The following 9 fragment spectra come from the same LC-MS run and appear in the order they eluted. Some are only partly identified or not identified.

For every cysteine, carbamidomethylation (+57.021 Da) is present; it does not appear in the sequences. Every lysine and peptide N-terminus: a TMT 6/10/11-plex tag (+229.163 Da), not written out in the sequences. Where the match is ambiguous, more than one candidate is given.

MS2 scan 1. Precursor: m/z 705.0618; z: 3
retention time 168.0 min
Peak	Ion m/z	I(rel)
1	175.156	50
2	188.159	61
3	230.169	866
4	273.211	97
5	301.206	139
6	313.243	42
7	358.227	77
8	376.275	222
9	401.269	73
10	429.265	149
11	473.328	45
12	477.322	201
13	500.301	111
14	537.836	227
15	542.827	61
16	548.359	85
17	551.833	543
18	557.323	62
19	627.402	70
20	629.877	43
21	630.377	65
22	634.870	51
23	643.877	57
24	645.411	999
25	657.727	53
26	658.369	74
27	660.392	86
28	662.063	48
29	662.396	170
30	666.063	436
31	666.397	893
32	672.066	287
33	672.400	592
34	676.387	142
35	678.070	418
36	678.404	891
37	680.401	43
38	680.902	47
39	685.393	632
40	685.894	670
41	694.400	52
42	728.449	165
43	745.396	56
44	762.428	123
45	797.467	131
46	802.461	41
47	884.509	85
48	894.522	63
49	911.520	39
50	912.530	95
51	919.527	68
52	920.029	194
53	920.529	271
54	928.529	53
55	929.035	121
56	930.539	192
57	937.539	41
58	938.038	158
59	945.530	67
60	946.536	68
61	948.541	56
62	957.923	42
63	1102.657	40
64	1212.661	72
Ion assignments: 376.275 -> y1 +K | 477.322 -> y2 +T | 548.359 -> y3 +A | 645.411 -> y4 +P | 301.206 -> b1 +A | 358.227 -> b2 +G | 429.265 -> b3 +A | 500.301 -> b4 +A | 557.323 -> b5 +G | 658.369 -> b6 +T | 745.396 -> b7 +S | 1102.657 -> b8 +K | 551.833 -> b8++ | 643.877 -> b10++ +PS | 627.402 -> y4-H2O | 728.449 -> y5-H3PO4 | 912.530 -> y7-H3PO4 | 542.827 -> b8-H2O++ | 634.870 -> b10-H2O++ | 685.393 -> b11-H3PO4++ | 273.211 -> a1 | 401.269 -> a3 | 630.377 -> a6 | 672.066 -> precursor-H3PO4+++ | 230.169 -> intact tag | 672.400 -> precursor-H3PO4+++ M+1 | 685.894 -> b11-H3PO4++ M+1
Proposed peptides: {"AGAAGTSKPST[Phospho]PATK with an M+1 precursor": "85%", "AGAAGTSKPS[Phospho]TPATK with an M+1 precursor": "10%"}
Positional isomers that this scan does not fully resolve.
Chemical formula: C80[13C]12H158N20[15N]3O30P
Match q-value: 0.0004
Taxon: Chlamydomonas reinhardtii
Precursor neutral mass: 2112.164 Da (M+1 peak)
Order not shown by the fragments: P9-S10

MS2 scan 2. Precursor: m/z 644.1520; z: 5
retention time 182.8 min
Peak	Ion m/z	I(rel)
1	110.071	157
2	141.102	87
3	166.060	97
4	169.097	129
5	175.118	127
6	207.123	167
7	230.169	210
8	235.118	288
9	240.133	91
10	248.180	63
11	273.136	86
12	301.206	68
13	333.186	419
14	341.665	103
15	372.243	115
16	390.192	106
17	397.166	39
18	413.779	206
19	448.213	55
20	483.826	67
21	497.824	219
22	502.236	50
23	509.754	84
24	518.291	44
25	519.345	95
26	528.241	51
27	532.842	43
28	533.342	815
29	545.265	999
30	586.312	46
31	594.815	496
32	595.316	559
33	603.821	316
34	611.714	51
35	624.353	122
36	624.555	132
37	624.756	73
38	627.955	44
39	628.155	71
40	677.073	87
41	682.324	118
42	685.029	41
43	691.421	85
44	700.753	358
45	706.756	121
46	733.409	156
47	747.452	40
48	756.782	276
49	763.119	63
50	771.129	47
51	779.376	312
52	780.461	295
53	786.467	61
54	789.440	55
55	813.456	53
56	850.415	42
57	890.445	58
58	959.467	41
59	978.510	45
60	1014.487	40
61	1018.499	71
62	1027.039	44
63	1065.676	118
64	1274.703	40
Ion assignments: 175.118 -> y1 +R | 333.186 -> y3 +TG | 448.213 -> y4 +D | 545.265 -> y5 +P | 273.136 -> y5++ | 682.324 -> y6 +H | 341.665 -> y6++ | 779.376 -> y7 +P | 390.192 -> y7++ | 850.415 -> y8 +A | 1018.499 -> y10 +PA | 509.754 -> y10++ | 301.206 -> b1 +A | 372.243 -> b2 +A | 413.779 -> b4++ +PK | 497.824 -> b6++ +PA | 1065.676 -> b7 +A | 533.342 -> b7++ | 733.409 -> b17+++ | 789.440 -> b19+++ +PA | 528.241 -> y5-NH3 | 978.510 -> y19-H3PO4++ | 1027.039 -> y20-H3PO4++ | 624.353 -> precursor-H3PO4^5 | 141.102 -> internal AP-CO | 169.097 -> internal AP | 207.123 -> internal PH-CO | 235.118 -> internal PH | 240.133 -> internal PAA | 110.071 -> immonium H | 230.169 -> intact tag | 624.555 -> precursor-H3PO4^5 M+1 | 624.756 -> precursor-H3PO4^5 M+2
Proposed peptides: {"AAPKPAAPPAGS[Phospho]KSAGAPAAPHPDTGR with an M+1 precursor": "50%", "AAPKPAAPPAGSKS[Phospho]AGAPAAPHPDTGR with an M+1 precursor": "45%"}
Positional isomers that this scan does not fully resolve.
Taxon: Chlamydomonas reinhardtii
Precursor neutral mass: 3215.724 Da (M+1 peak)

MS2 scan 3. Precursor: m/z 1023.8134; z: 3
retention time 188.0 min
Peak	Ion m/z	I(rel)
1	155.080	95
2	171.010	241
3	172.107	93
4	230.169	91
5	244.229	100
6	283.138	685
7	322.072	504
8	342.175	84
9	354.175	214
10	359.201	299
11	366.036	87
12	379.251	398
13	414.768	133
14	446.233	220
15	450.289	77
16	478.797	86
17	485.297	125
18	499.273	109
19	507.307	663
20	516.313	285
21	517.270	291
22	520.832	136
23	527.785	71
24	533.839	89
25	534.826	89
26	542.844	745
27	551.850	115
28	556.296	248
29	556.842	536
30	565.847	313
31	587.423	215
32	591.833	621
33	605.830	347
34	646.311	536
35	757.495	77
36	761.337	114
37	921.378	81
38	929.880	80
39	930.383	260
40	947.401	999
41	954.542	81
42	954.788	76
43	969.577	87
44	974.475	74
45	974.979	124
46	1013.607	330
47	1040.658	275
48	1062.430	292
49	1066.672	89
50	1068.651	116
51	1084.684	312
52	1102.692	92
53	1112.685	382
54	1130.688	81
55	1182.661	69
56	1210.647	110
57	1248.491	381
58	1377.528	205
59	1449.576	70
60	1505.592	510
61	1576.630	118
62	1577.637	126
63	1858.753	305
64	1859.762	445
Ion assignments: 359.201 -> y3 +PSR | 446.233 -> y4 +S | 517.270 -> y5 +A | 646.311 -> y6 +E | 761.337 -> y7 +D | 947.401 -> y9 +GE | 1062.430 -> y10 +D | 1248.491 -> y12 +GE | 1377.528 -> y13 +E | 1505.592 -> y15 +GA | 1576.630 -> y16 +A | 1858.753 -> y19 +PGQ | 929.880 -> y19++ | 587.423 -> b1 +K | 499.273 -> b5++ | 527.785 -> b6++ +G | 556.296 -> b7++ +G | 1210.647 -> b8 +V | 605.830 -> b8++ | 342.175 -> y3-NH3 | 930.383 -> y9-NH3 | 921.378 -> y19-NH3++ | 757.495 -> b3-H3PO4 | 379.251 -> b3-H3PO4++ | 414.768 -> b4-H3PO4++ | 450.289 -> b5-H3PO4++ | 478.797 -> b6-H3PO4++ | 1013.607 -> b7-H3PO4 | 507.307 -> b7-H3PO4++ | 1112.685 -> b8-H3PO4 | 556.842 -> b8-H3PO4++ | 1182.661 -> a8 | 155.080 -> internal PG | 283.138 -> internal PGQ | 354.175 -> internal PGQA | 230.169 -> intact tag | 1577.637 -> y16 M+1 | 1859.762 -> y19 M+1
Proposed peptides: {"KTS[Phospho]AAGGVPGQAGAEGEDGEDEASPSR with an M+1 precursor": "85%", "KT[Phospho]SAAGGVPGQAGAEGEDGEDEASPSR with an M+1 precursor": "15%"}
Positional isomers that this scan does not fully resolve.
Chemical formula: C116[13C]8H201N34[15N]2O52P
Taxon: Chlamydomonas reinhardtii
Precursor neutral mass: 3068.418 Da (M+1 peak)
Order not shown by the fragments: T2-A5, P9-Q11, G13-A14, G16-E17, G19-E20, P25-R27

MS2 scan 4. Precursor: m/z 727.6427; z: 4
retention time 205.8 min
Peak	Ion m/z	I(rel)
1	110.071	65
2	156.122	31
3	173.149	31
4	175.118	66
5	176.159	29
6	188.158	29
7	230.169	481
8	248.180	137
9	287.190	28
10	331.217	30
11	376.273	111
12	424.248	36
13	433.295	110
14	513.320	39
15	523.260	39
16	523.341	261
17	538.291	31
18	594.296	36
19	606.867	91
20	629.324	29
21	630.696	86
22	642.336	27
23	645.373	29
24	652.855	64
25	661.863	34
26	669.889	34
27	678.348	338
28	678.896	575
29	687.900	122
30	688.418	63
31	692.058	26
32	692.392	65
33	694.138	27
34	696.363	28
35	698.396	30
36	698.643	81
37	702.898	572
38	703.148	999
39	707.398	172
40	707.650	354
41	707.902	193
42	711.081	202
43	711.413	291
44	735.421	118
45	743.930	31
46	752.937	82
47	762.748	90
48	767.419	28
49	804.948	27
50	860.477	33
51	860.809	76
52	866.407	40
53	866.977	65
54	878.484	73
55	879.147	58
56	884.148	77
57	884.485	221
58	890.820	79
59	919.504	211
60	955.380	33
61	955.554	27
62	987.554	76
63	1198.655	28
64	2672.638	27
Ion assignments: 376.273 -> y1 +K | 523.341 -> y2 +F | 735.421 -> y4 +PD | 919.504 -> y6 +PS | 688.418 -> y8++ +VK | 752.937 -> y9++ +E | 711.081 -> y13+++ | 287.190 -> b1 +G | 424.248 -> b2 +H | 538.291 -> b3 +N | 743.930 -> y9-H2O++ | 678.348 -> b5-H3PO4 | 652.855 -> b9-H3PO4++ | 702.898 -> precursor-H3PO4++++ | 110.071 -> immonium H | 230.169 -> intact tag | 703.148 -> precursor-H3PO4++++ M+1 | 711.413 -> y13+++ M+1
Proposed peptides: {"GHNAS[Phospho]PGKDEVKPSPDFK with an M+1 precursor": "95%"}
Chemical formula: C115[13C]16H209N28[15N]4O39P
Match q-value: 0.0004
Precursor neutral mass: 2906.542 Da (M+1 peak)
Order not shown by the fragments: A4-S5, P6-D9, V11-K12, P13-S14, P15-D16

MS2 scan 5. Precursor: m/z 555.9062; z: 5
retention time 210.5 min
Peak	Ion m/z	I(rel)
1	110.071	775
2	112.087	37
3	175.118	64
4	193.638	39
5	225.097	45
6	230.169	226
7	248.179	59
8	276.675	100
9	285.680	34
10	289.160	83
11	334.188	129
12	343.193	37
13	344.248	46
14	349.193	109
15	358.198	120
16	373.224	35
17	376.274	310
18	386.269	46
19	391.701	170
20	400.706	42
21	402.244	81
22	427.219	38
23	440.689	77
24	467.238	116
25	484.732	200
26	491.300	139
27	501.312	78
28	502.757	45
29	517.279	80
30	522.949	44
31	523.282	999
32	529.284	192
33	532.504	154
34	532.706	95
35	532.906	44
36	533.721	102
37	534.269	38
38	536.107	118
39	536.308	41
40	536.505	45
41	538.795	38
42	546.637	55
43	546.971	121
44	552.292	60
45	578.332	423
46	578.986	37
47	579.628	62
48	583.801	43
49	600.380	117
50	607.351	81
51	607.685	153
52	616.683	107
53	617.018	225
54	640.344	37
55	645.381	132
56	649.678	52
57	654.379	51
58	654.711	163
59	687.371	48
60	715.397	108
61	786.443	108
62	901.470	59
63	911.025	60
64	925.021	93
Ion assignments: 376.274 -> y1 +K | 491.300 -> y2 +D | 578.332 -> y3 +S | 715.397 -> y4 +H | 358.198 -> y4++ | 386.269 -> b1 +R | 193.638 -> b1++ | 349.193 -> y4-H2O++ | 276.675 -> b3-H3PO4++ | 467.238 -> b6-H3PO4++ | 502.757 -> b7-H3PO4++ | 552.292 -> b8-H3PO4++ | 110.071 -> immonium H | 112.087 -> immonium R-NH3 | 230.169 -> intact tag
Proposed peptides: {"RPS[Phospho]EHDAVPLRPAPLLHSDK with an M+2 precursor": "90%"}
Chemical formula: C114[13C]8H200N33[15N]2O36P
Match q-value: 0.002
Taxon: Chlamydomonas reinhardtii
Precursor neutral mass: 2774.495 Da (M+2 peak)
Order not shown by the fragments: P2-L16

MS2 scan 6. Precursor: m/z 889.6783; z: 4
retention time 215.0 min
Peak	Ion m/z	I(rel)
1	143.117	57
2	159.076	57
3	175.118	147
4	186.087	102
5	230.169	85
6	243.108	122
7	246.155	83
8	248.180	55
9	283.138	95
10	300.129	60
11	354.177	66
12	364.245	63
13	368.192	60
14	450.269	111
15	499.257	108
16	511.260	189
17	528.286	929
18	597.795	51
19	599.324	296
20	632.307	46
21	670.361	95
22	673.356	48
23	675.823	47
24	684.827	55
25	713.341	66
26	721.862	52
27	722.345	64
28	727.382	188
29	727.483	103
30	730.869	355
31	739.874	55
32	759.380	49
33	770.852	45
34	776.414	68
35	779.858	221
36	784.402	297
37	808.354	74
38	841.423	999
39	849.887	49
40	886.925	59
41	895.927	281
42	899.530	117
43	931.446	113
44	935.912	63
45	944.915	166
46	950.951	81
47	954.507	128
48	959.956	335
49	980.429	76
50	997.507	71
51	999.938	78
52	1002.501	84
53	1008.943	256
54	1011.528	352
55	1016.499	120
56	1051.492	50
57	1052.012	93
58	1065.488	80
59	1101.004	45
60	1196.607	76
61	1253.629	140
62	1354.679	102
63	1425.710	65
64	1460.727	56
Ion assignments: 175.118 -> y1 +R | 246.155 -> y2 +A | 528.286 -> y5 +PGQ | 599.324 -> y6 +A | 670.361 -> y7 +A | 727.382 -> y8 +G | 784.402 -> y9 +G | 841.423 -> y10 +G | 954.507 -> y11 +L | 1011.528 -> y12 +G | 1196.607 -> y14 +GQ | 1253.629 -> y15 +G | 1354.679 -> y16 +T | 1425.710 -> y17 +A | 997.507 -> b5 | 499.257 -> b5++ | 722.345 -> b11++ | 779.858 -> b12++ +N[Deamidated] | 944.915 -> b16++ | 980.429 -> b17++ +A | 1008.943 -> b18++ +G | 1065.488 -> b19++ +L | 1101.004 -> b20++ +A | 511.260 -> y5-NH3 | 727.483 -> b3-H3PO4 | 364.245 -> b3-H3PO4++ | 899.530 -> b5-H3PO4 | 450.269 -> b5-H3PO4++ | 597.795 -> b8-H2O++ | 684.827 -> b10-H2O++ | 673.356 -> b11-H3PO4++ | 713.341 -> b11-H2O++ | 1460.727 -> b12-H3PO4 | 730.869 -> b12-H3PO4++ | 770.852 -> b12-H2O++ | 759.380 -> b13-H3PO4++ | 849.887 -> b14-H2O++ | 895.927 -> b16-H3PO4++ | 935.912 -> b16-H2O++ | 931.446 -> b17-H3PO4++ | 959.956 -> b18-H3PO4++ | 999.938 -> b18-H2O++ | 1016.499 -> b19-H3PO4++ | 1052.012 -> b20-H3PO4++ | 159.076 -> internal GT | 186.087 -> internal GQ | 243.108 -> internal GGQ | 283.138 -> internal PGQ | 300.129 -> internal GGQG | 354.177 -> internal APGQ | 230.169 -> intact tag
Proposed peptides: {"AKS[Phospho]GDGGTSSGN[Deamidated]GTGDAGLATGGQGLGGGAAPGQAR with an M+1 precursor": "90%"}
Chemical formula: C134[13C]8H235N44[15N]2O58P
Taxon: Chlamydomonas reinhardtii
Precursor neutral mass: 3554.684 Da (M+1 peak)
Order not shown by the fragments: A1-D5, G6-G11, G13-D16, G23-Q24, P32-Q34

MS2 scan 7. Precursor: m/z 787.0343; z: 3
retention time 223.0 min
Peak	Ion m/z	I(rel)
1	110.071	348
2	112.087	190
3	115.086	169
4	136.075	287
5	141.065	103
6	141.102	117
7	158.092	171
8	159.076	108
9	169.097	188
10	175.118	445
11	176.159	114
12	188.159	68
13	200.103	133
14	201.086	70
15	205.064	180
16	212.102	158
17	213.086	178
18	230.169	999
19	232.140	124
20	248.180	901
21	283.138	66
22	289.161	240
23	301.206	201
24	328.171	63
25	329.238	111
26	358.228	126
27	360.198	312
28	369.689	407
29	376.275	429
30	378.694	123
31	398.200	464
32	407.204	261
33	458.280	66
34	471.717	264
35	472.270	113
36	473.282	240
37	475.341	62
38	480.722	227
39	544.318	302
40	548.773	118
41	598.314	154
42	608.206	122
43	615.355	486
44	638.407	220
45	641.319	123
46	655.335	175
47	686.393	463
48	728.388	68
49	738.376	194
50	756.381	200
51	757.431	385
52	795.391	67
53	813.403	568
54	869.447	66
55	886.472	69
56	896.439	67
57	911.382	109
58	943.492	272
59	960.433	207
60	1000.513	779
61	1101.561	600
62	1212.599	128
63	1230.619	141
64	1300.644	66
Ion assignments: 175.118 -> y1 +R | 232.140 -> y2 +G | 289.161 -> y3 +G | 360.198 -> y4 +A | 473.282 -> y5 +L | 544.318 -> y6 +A | 615.355 -> y7 +A | 686.393 -> y8 +A | 757.431 -> y9 +A | 886.472 -> y10 +E | 943.492 -> y11 +G | 1000.513 -> y12 +G | 1101.561 -> y13 +T | 301.206 -> b1 +A | 358.228 -> b2 +G | 472.270 -> b4 +GG | 911.382 -> b9 | 158.092 -> y1-NH3 | 869.447 -> y10-NH3 | 1212.599 -> y14-NH3 | 598.314 -> b6-H3PO4 | 655.335 -> b7-H3PO4 | 756.381 -> b8-H3PO4 | 813.403 -> b9-H3PO4 | 960.433 -> b10-H3PO4 | 141.065 -> internal GT-H2O | 159.076 -> internal GT | 200.103 -> internal AQ | 201.086 -> internal EA | 205.064 -> internal GM[Oxidation] | 112.087 -> immonium R-NH3 | 230.169 -> intact tag
Proposed peptides: {"AGGGGS[Phospho]GTGM[Oxidation]AQTGGEAAAALAGGR with an M+1 precursor": "98%"}
Chemical formula: C87[13C]4H154N30[15N]O38PS
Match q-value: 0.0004
Taxon: Chlamydomonas reinhardtii
Precursor neutral mass: 2358.081 Da (M+1 peak)
Order not shown by the fragments: G5-G9, M10-Q12

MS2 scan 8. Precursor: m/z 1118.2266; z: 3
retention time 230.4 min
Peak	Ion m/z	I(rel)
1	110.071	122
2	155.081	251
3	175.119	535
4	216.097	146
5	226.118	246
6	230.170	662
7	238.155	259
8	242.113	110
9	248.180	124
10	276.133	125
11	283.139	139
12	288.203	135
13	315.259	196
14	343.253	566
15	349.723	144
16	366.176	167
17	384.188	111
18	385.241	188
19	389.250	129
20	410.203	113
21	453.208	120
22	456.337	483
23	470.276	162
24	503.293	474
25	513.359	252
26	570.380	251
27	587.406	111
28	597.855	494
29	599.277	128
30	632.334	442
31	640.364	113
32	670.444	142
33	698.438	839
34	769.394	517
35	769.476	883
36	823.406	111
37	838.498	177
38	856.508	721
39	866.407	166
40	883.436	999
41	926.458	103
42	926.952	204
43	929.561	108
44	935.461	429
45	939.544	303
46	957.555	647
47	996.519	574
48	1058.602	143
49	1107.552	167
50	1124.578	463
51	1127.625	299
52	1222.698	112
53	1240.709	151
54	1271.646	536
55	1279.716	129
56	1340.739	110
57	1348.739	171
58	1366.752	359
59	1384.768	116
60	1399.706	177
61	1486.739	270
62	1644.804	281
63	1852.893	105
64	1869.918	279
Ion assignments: 175.119 -> y1 +R | 288.203 -> y2 +L | 389.250 -> y3 +T | 503.293 -> y4 +N | 632.334 -> y5 +E | 769.394 -> y6 +H | 883.436 -> y7 +N | 996.519 -> y8 +I | 1124.578 -> y9 +Q | 1271.646 -> y10 +F | 1399.706 -> y11 +Q | 1486.739 -> y12 +S | 1644.804 -> y14 +GT | 1869.918 -> y17 +PGA | 935.461 -> y17++ | 343.253 -> b1 +L | 456.337 -> b2 +I | 513.359 -> b3 +G | 570.380 -> b4 +G | 698.438 -> b5 +Q | 769.476 -> b6 +A | 856.508 -> b7 +S | 957.555 -> b8 +T | 1058.602 -> b9 +T | 866.407 -> y7-NH3 | 1107.552 -> y9-NH3 | 1852.893 -> y17-NH3 | 926.458 -> y17-H2O++ | 926.952 -> y17-NH3++ | 838.498 -> b7-H2O | 939.544 -> b8-H2O | 1127.625 -> b10-H2O | 1240.709 -> b11-H2O | 1384.768 -> b13-H3PO4 | 315.259 -> a1 | 670.444 -> a5 | 929.561 -> a8 | 155.081 -> internal PG | 216.097 -> internal SQ | 226.118 -> internal PGA | 276.133 -> internal QF | 283.139 -> internal PGAG | 384.188 -> internal PGAGT | 110.071 -> immonium H | 230.170 -> intact tag
Proposed peptides: {"LIGGQASTTSLGS[Phospho]PGAGTSQFQINHENTLR with an M+1 precursor": "80%", "LIGGQASTTS[Phospho]LGSPGAGTSQFQINHENTLR with an M+1 precursor": "15%"}
Positional isomers that this scan does not fully resolve.
Taxon: Chlamydomonas reinhardtii
Precursor neutral mass: 3351.658 Da (M+1 peak)

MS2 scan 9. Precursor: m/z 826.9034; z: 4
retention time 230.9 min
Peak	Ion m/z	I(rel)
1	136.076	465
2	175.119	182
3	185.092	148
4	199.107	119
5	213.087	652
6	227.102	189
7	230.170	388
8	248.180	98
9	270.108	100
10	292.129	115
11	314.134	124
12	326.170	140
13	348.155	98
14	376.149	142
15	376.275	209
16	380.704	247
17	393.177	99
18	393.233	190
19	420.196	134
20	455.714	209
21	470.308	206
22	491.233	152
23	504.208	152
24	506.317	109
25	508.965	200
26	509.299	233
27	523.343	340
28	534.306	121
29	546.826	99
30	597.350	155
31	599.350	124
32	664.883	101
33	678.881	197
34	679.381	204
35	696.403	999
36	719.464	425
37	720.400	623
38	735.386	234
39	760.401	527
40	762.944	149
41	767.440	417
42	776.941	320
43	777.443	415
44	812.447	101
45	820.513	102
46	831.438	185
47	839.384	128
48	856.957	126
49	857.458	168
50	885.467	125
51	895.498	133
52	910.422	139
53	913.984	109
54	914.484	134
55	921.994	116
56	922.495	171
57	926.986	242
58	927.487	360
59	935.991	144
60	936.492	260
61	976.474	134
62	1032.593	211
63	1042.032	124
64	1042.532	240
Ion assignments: 175.119 -> y1 +R | 534.306 -> y4 +VIM[Oxidation] | 760.401 -> y6 +PE | 380.704 -> y6++ | 831.438 -> y7 +A | 393.233 -> b1 +Y | 506.317 -> b2 +I | 735.386 -> b5 +GGD | 546.826 -> b6++ +K | 597.350 -> b7++ +T | 678.881 -> b8++ +Y | 470.308 -> y4-CH4SO | 599.350 -> y5-CH4SO | 696.403 -> y6-CH4SO | 767.440 -> y7-CH4SO | 895.498 -> y8-CH4SO | 720.400 -> b9-H3PO4++ | 776.941 -> b10-H3PO4++ | 856.957 -> b11-H3PO4++ | 885.467 -> b12-H3PO4++ | 935.991 -> b13-H3PO4++ | 976.474 -> b13-NH3++ | 1042.032 -> b15-H3PO4++ | 314.134 -> internal TPD | 326.170 -> internal PEV | 376.149 -> internal PDY | 504.208 -> internal PDYQ | 136.076 -> immonium Y | 230.170 -> intact tag | 679.381 -> b8++ M+1 | 777.443 -> b10-H3PO4++ M+1 | 857.458 -> b11-H3PO4++ M+1 | 936.492 -> b13-H3PO4++ M+1 | 1042.532 -> b15-H3PO4++ M+1
Proposed peptides: {"YIGGDKTYT[Phospho]ICGTPDYQAPEVIM[Oxidation]R with an M+2 precursor": "90%"}
Chemical formula: C137[13C]8H227N32[15N]2O47PS2
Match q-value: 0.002
Taxon: Chlamydomonas reinhardtii
Precursor neutral mass: 3303.584 Da (M+2 peak)
Order not shown by the fragments: G3-D5, T9-Q17, P19-E20, V21-M23

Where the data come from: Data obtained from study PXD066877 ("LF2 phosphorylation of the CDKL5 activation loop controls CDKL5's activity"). Sample from Chlamydomonas reinhardtii. Flagella proteins separated by SDS-PAGE, in-gel trypsin digestion, TMT 6-plex labelling, high-pH reversed-phase fractionation (8 fractions) or Fe-NTA phosphopeptide enrichment; nanoLC C18 on Q Exactive Plus or Orbitrap Fusion. Sample details: method: TMT 6-plex, Q Exactive Plus. Protease used: trypsin. Ion dissociation was performed by HCD.